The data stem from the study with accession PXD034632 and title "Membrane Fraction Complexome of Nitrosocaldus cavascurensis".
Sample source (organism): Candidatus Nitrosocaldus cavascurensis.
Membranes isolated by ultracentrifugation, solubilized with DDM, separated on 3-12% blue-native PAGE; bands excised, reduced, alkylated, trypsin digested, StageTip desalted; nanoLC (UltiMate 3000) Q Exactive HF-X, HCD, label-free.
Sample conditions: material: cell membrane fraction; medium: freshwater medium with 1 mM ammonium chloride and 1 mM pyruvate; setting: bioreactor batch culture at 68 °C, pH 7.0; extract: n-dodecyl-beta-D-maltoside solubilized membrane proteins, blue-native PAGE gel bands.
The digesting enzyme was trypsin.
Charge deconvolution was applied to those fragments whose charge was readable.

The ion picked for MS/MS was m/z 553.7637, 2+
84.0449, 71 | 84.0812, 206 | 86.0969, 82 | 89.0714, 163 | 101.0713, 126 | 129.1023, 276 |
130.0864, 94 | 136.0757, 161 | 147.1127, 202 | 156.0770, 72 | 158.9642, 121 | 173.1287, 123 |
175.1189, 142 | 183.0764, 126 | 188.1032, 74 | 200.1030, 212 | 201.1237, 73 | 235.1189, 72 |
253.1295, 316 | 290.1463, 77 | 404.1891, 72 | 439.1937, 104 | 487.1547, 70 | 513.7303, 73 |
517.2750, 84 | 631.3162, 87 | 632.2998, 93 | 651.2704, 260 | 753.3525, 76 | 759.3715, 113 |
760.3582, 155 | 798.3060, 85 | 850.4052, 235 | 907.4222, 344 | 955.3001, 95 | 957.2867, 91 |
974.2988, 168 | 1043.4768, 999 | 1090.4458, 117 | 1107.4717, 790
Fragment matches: 156.0770 -> y1 +H, 253.1295 -> y2 +P, 439.1937 -> y4 +GE, 753.3525 -> y8, 850.4052 -> y9 +P, 907.4222 -> y10 +G, 200.1030 -> b2 +AQ, 235.1189 -> y2-H2O, 183.0764 -> b2-NH3, 84.0449 -> imm(E-H2O), 101.0713 -> imm(Q)
Top hit: AQGPGGTVGEPH (very strong)
Modifications: none
Elemental formula: C46H71N15O17
Precursor error: -2.2 ppm
Explained intensity: 25%
Backbone bonds with an ion: 6 of 11
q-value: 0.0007
From protein: DUF1512 domain-containing protein (NCAV_1076, A0A2K5ARH6)
Location: 266-277
Species: Candidatus Nitrosocaldus
Neutral mass: 1105.513 Da